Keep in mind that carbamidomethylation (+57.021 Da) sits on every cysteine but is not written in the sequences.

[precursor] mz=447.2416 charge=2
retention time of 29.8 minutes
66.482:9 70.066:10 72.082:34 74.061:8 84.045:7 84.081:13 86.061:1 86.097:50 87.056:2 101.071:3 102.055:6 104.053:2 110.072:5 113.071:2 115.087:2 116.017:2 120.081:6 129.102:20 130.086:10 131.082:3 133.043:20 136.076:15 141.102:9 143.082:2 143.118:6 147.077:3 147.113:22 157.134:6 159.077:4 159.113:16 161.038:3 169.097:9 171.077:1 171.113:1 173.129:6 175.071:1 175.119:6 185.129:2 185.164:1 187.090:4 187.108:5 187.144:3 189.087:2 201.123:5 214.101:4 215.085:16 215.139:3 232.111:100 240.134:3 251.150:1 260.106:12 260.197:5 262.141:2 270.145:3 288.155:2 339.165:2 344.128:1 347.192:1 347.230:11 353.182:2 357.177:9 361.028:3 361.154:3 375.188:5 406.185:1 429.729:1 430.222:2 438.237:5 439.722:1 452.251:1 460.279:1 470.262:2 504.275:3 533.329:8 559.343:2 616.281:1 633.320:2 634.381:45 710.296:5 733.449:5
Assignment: CVTSVSIK (confident, 99%)
Modifications: only the fixed ones
Calculated monoisotopic mass: 892.4688 Da
Share of listed intensity explained: 69%
Bonds covered: 6 of 7
Taxon: Giardia intestinalis
Measured neutral mass: 892.469 Da
Order not shown by the fragments: S4-V5
Peaks accounted for: 232.11 a2, 86.10 L/I immonium, 634.38 y6, 72.08 V immonium, 147.11 y1, 129.10 y1-H2O, 133.04 a1, 159.11 internal SV-CO, 84.08 K-NH3 immonium, 260.11 b2, 347.23 y3, 130.09 y1-NH3, 169.10 internal SV-H2O, 74.06 T immonium, 533.33 y5, 173.13 internal VT-CO, 187.11 internal SV, 438.24 precursor-H2O++, 260.20 y2, 201.12 internal VT, 733.45 y7, 375.19 internal TSVS, 361.15 b3, 270.15 internal VTS-H2O, 215.14 y4-NH3++, 189.09 internal TS, 288.16 internal VTS, 616.28 b6-H2O, 171.08 internal TS-H2O

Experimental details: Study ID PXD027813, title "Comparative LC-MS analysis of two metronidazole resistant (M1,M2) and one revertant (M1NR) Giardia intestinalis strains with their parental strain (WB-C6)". Biological source: Giardia lamblia ATCC 50803. Conditions of this sample: material: trophozoite cells; medium: TYI-S-33; strain: WB-C6; genotype: parental, metronidazole sensitive. Enzymatic digestion was performed using trypsin. Acquisition: HCD on Q Exactive Plus.